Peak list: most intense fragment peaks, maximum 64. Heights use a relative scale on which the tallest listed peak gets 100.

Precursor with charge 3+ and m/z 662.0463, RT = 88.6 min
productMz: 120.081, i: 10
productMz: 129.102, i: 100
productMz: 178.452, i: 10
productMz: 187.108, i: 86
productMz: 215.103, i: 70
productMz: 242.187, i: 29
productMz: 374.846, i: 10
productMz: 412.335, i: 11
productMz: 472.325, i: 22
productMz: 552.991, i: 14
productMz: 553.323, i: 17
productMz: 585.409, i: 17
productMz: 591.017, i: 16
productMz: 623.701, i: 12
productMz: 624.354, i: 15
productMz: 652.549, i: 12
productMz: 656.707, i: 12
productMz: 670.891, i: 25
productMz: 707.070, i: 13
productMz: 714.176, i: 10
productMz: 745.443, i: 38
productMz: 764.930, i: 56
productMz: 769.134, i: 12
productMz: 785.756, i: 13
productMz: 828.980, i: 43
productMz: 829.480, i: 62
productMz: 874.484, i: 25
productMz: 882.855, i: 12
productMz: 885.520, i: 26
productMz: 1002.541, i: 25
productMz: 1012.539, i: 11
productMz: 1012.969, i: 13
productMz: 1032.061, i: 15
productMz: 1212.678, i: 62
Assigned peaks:
a2 187.108
b2 215.103
int(LK) 242.187
y4 472.325
y14(3+) 552.991
y14(3+) iso1 553.323
y5 585.409
y16(3+) 623.701
y11(2+) 670.891
y6 745.443
y13(2+) 764.930
y14(2+) 828.980
y14(2+) iso1 829.480
y7 874.484
y15(2+) 885.520
y8 1002.541
y10 1212.678
Interpretation: DVLKSTKPLQEC(cam)LALRL
Certainty: 0.99
Modified residues: carbamidomethylation on C12 | Monoisotopic mass: 1983.1187 Da | Error: -0.8 ppm | Explained intensity: 68% | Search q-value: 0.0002 | Protein: THO complex subunit 5 homolog (LOC113499002, A0A7E5W3A9) | Location: 233-249

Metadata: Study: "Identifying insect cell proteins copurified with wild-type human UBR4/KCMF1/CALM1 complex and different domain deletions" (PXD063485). Species: Trichoplusia ni. Sample conditions: strain: High Five cells; material: purified recombinant human UBR4/KCMF1/CALM1 complex with copurified insect proteins; extract: HisTrap affinity and size-exclusion purification. Proteolytic enzyme: Asp-N. Peptides were fragmented with HCD and the spectra were recorded on Orbitrap Exploris 480.